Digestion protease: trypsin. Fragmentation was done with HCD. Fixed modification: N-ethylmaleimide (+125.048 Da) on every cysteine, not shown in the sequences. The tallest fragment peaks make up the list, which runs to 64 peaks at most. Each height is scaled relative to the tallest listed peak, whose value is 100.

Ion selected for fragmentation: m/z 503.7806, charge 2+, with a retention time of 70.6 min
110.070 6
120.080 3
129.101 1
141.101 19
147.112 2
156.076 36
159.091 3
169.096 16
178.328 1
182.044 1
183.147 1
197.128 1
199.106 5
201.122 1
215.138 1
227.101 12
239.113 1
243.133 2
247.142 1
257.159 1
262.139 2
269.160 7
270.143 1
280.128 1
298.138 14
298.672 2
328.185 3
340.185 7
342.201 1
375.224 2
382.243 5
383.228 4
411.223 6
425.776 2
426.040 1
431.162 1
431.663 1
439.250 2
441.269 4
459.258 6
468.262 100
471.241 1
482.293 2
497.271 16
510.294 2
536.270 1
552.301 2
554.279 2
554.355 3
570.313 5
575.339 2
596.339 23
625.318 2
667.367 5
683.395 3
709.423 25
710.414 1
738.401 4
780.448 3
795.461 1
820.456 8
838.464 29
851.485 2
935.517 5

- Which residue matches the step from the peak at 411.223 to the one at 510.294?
  The two peaks differ by 99.071; this matches valine (V), residue mass 99.068.

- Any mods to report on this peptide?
  None.

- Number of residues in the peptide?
  Peptide length = 9 residues.

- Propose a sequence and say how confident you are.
  APELVDLIH (prob. 0.99)

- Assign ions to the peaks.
    110.070 imm H
  141.101 a2
  156.076 y1
  169.096 b2
  199.106 PE-28 internal
  215.138 EL-28 internal
  227.101 PE internal
  243.133 EL internal
  269.160 y2
  270.143 a3
  280.128 b3-18
  298.138 b3
  298.672 y5^2
  328.185 LVD internal
  340.185 PEL internal
  342.201 ELV internal
  382.243 y3
  383.228 a4
  411.223 b4
  439.250 PELV internal
  441.269 LVDL internal
  459.258 y8-18^2
  468.262 y8^2
  482.293 a5
  497.271 y4
  510.294 b5
  554.279 PELVD internal
  596.339 y5
  625.318 b6
  667.367 PELVDL internal
  709.423 y6
  738.401 b7
  820.456 y7-18
  838.464 y7
  851.485 b8
  935.517 y8

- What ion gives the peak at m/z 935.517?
  The ion y8 accounts for m/z 935.517: the last 8 residues (PELVDLIH), charge 1+.

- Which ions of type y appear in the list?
  y1, y2, y3, y4, y5, y6, y7 and y8.